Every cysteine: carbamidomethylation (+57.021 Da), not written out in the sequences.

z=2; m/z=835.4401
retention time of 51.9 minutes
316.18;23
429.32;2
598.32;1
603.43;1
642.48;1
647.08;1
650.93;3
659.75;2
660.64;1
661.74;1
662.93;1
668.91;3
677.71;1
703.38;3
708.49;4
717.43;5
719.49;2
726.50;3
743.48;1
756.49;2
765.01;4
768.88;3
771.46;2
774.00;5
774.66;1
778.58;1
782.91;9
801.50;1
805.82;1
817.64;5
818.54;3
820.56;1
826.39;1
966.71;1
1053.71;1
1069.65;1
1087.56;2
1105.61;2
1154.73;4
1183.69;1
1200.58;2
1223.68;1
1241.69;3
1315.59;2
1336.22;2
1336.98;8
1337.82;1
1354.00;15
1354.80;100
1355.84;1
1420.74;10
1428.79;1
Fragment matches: {"y3 +PIS": 316.18, "y4 +I": 429.32, "y14": 1420.74, "b11": 1154.73, "b12 +S": 1241.69, "b13 +I": 1354.80, "b14++ +P": 726.50, "b15++ +I": 782.91, "y11-NH3": 1105.61, "b13-H2O++": 668.91, "b14-H2O++": 717.43, "b15-H2O++": 774.00, "b13 isotope": 1355.84}
ID: IK(+8)PSNETTSSTSIPIS
Probability: 0.99
Precursor mass error: -0.3 ppm; Share of listed intensity explained: 66%; Backbone bonds with an ion: 6 of 15; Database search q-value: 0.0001; Species: Staphylococcus aureus; Measured neutral mass: 1668.866 Da

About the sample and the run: The biological source of the sample is Staphylococcus aureus subsp. aureus str. Newman. Protease for the digest: trypsin. Ions fragmented via CID. Fragment masses are of low resolution, good to about 0.5 m/z.